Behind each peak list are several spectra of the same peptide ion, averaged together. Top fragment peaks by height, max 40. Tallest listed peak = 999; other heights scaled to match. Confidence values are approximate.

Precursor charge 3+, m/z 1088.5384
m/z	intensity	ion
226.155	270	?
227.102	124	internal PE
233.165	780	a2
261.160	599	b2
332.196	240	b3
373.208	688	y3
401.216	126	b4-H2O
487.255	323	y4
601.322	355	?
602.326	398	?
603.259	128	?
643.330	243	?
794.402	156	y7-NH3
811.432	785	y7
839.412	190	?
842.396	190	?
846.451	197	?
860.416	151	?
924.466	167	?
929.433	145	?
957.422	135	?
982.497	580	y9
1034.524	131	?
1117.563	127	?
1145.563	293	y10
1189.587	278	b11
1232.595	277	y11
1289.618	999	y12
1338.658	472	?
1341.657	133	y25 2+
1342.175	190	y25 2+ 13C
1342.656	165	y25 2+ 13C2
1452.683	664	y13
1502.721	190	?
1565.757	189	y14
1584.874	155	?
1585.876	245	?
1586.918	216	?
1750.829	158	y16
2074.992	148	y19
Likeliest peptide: FIASYGTSYKAPNLGQLYGSYGNPNLNPEK (prob. 0.90)
Modifications: none
Explained intensity: 66%
Backbone bonds with an ion: 14 of 29
Residues whose order the peaks leave open: F1-I2, S4-Y5, G6-A11, P12-L14, G15-Q16, G22-N23, P24-L26, P28-K30

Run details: organism=Escherichia coli. Fragmentation = HCD.